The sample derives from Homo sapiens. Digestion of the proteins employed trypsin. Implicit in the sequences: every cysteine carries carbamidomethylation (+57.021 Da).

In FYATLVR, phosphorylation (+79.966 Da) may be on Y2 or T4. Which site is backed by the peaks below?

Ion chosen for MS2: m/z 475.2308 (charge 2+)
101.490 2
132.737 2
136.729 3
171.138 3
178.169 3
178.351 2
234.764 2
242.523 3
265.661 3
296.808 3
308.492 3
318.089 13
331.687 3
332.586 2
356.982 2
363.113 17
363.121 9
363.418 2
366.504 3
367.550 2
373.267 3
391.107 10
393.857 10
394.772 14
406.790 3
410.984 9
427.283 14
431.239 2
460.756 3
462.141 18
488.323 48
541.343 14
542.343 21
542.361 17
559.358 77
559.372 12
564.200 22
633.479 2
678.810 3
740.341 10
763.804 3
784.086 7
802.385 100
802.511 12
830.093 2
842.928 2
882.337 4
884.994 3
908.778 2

The site is Y2, and the peptide is written FY[Phospho]ATLVR. Supporting ion data: b_3 at 462.141, y_4 at 488.323 and y_5 at 559.358. Fit: Y2, not T4.

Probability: 90%
Peak assignments:
488.323  y_4
559.358  y_5
802.385  y_6
391.107  b_2
462.141  b_3
541.343  y_5-H2O
363.113  a_2